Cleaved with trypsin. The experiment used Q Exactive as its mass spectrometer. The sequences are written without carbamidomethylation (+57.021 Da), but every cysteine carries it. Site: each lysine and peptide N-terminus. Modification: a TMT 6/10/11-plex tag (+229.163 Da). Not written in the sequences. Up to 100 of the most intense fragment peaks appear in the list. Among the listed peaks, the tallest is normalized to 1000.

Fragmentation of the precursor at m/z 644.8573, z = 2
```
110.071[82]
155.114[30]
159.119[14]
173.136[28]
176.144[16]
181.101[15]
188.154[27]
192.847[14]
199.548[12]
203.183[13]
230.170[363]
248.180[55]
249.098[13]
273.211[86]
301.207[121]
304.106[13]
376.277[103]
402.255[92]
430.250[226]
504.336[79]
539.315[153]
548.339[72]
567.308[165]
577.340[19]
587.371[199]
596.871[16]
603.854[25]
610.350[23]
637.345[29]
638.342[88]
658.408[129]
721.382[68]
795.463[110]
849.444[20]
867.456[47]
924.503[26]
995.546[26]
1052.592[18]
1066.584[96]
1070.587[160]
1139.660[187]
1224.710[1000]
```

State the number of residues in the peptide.
The peptide is 7 residues long.

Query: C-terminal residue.
It is lysine (K).

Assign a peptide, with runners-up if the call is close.
AEHAM(+15.99)QK
Assignment confidence: very strong, 99%

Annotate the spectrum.
immonium H at 110.071; whole tag at 230.170; a1 at 273.211; b1 at 301.207; y1 at 376.277; a2 at 402.255; b2 at 430.250; y2 at 504.336; a3 at 539.315; b3 at 567.308; y3-CH4SO at 587.371; a4 at 610.350; b4 at 638.342; y4-CH4SO at 658.408; b5-CH4SO at 721.382; y5-CH4SO at 795.463; b6-CH4SO at 849.444; y6-CH4SO at 924.503

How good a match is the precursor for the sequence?
Theory gives m/z 644.8578; the error is then -0.8 ppm.

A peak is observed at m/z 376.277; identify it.
Peak m/z 376.277 -> y1: the last residue (K), charge 1+.

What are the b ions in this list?
b1, b2, b3 and b4.

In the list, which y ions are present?
y1 and y2.